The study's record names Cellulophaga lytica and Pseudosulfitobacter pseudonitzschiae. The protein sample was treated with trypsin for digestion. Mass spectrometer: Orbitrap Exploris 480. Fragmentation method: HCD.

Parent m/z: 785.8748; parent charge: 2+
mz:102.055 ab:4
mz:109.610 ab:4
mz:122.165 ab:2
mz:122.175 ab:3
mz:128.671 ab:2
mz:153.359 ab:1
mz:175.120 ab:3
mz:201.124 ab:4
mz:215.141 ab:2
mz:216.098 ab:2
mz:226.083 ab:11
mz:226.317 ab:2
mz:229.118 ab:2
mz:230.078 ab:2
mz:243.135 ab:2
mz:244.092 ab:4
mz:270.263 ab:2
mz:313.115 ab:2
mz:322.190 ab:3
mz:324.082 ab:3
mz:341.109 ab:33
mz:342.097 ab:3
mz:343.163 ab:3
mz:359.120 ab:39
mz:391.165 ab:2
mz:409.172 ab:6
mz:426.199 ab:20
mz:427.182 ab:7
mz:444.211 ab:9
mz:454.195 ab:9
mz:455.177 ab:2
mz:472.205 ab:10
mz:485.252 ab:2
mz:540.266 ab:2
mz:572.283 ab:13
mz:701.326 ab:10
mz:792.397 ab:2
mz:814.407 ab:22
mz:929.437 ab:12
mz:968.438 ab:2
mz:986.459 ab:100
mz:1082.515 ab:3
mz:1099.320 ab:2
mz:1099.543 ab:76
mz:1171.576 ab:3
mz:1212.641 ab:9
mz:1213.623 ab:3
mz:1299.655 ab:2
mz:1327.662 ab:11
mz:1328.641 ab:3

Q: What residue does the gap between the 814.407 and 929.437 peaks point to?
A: Difference 115.030, in line with aspartate (D) (residue mass 115.027).

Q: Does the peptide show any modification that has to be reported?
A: The answer is no.

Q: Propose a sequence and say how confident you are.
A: ENDILGDLESYFR
Chance of being right: 0.99
Other contenders: none found

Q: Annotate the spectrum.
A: [(102.055, "a1"), (175.120, "y1"), (201.124, "internal DI-28"), (215.141, "internal LE-28"), (216.098, "a2"), (226.083, "b2-18"), (229.118, "internal DI"), (230.078, "internal ND"), (243.135, "internal LE"), (244.092, "b2"), (322.190, "y2"), (341.109, "b3-18"), (342.097, "b3-17"), (343.163, "internal NDI"), (359.120, "b3"), (444.211, "a4"), (454.195, "b4-18"), (455.177, "b4-17"), (472.205, "b4"), (485.252, "y3"), (572.283, "y4"), (701.326, "y5"), (814.407, "y6"), (929.437, "y7"), (968.438, "y8-18"), (986.459, "y8"), (1082.515, "y9-17"), (1099.543, "y9"), (1212.641, "y10"), (1327.662, "y11")]

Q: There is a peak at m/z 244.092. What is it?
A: The peak at m/z 244.092 is the ion b2, which here means the first 2 residues (EN), charge 1+.